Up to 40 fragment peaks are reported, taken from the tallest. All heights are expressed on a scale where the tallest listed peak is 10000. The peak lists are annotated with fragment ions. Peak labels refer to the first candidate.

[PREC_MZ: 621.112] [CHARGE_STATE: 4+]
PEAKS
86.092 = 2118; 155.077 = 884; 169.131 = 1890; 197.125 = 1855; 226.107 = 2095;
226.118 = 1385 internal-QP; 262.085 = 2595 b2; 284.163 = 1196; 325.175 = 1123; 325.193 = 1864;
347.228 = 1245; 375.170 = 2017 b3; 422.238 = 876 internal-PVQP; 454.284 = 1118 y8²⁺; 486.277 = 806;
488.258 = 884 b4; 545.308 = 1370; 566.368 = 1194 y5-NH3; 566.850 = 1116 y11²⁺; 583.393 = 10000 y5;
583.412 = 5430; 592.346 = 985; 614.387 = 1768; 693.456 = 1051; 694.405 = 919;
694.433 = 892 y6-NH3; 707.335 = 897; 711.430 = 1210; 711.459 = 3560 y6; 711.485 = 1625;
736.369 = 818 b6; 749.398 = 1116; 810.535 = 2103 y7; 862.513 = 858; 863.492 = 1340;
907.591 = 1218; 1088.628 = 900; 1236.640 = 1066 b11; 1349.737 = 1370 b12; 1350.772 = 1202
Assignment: TC(cam)LITFKPGAFIPGAPVQPVVLR 90%
Modified residues: carbamidomethylation on C2 | Formula: C117H189N29O28S | Monoisotopic mass: 2480.3978 Da | Intensity explained: 46% | Bond coverage: 10 of 22 | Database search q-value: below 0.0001 | Order taken from the database: T1-C2, T5-F6, K7-F11, P13-A15, P19-R23

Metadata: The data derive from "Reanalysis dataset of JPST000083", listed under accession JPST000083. The sample was taken from Homo sapiens. Digestion of the proteins employed trypsin. The experiment used TripleTOF 5600 as its mass spectrometer.